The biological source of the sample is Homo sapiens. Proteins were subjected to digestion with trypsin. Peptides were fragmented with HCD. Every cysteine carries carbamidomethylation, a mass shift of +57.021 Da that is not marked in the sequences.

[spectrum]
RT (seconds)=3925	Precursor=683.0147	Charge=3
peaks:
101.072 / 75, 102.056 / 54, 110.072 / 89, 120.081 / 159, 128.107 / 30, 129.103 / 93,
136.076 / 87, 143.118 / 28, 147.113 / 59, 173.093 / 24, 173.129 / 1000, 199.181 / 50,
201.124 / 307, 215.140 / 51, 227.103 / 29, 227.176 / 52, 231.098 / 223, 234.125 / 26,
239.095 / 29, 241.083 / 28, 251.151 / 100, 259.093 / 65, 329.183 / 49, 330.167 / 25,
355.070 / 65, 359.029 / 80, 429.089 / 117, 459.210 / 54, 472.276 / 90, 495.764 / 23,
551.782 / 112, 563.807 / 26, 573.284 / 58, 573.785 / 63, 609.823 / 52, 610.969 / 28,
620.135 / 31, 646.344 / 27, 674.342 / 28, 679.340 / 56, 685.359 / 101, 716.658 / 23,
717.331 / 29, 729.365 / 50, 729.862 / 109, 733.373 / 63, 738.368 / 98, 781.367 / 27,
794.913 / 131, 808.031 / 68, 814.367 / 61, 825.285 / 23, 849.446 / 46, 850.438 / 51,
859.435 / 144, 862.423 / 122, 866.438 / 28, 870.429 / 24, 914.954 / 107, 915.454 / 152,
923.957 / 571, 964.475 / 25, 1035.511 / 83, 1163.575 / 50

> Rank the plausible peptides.
SIQ[Deamidated]EIQELDKDDESLRK, probability 99%

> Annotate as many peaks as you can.
101.072 is immonium Q | 102.056 is immonium E | 129.103 is y(1)-H2O | 147.113 is y(1) | 173.129 is a(2) | 201.124 is b(2) | 231.098 is int(Q[Deamidated]E-CO) | 241.083 is int(Q[Deamidated]E-H2O) | 259.093 is int(Q[Deamidated]E) | 330.167 is b(3) | 459.210 is b(4) | 495.764 is y(8) 2+ | 609.823 is y(10) 2+ | 674.342 is y(11) 2+ | 729.365 is y(12)-H2O 2+ | 729.862 is y(12)-NH3 2+ | 738.368 is y(12) 2+ | 794.913 is y(13) 2+ | 859.435 is y(14) 2+ | 862.423 is y(7) | 914.954 is y(15)-H2O 2+ | 915.454 is y(15)-H2O 2+ iso1 | 923.957 is y(15) 2+